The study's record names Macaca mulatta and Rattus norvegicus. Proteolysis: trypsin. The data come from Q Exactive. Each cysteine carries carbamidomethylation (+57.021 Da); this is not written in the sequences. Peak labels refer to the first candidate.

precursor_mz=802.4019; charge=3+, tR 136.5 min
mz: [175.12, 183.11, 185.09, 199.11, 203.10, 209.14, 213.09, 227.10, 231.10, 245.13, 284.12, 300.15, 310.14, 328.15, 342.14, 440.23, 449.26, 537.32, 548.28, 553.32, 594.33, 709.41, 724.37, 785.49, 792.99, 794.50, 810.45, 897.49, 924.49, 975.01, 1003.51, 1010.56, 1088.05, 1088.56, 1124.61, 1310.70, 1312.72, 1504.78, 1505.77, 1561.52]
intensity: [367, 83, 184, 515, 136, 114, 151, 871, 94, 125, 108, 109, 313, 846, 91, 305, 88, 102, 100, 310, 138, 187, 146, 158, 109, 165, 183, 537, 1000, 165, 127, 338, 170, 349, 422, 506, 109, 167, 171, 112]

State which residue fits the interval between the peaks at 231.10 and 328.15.
Peak-to-peak difference 97.05; matches proline (P), residue mass 97.05.

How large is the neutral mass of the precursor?
The expression (m/z − 1.00728) × 3 evaluates to 2404.184 Da.

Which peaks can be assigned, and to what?
  175.12 y1
  199.11 internal TP
  203.10 a2
  213.09 b2-H2O
  227.10 internal PE
  231.10 b2
  245.13 internal PF
  300.15 a3
  310.14 b3-H2O
  328.15 b3
  440.23 y3
  553.32 y4
  709.41 y6
  724.37 y12++
  810.45 y7
  897.49 y8
  924.49 y16++
  975.01 y17++
  1010.56 y9
  1088.05 y19++
  1088.56 y19++ iso1
  1124.61 y10
  1310.70 y11
  1504.78 y13
  1505.77 y13 iso1

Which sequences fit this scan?
ETPETPFVGHWNLSTGVLHQR (confidence 99%)

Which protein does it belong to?
BTB/POZ domain-containing protein 8 (C1H1orf146, A0A5F8A6B3, Macaca mulatta), residues 1396 to 1416 (shared; other genes: 2).

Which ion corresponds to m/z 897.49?
For m/z 897.49, the assignment is y8: the last 8 residues (STGVLHQR), charge 1+.

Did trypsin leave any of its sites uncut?
Count: 0.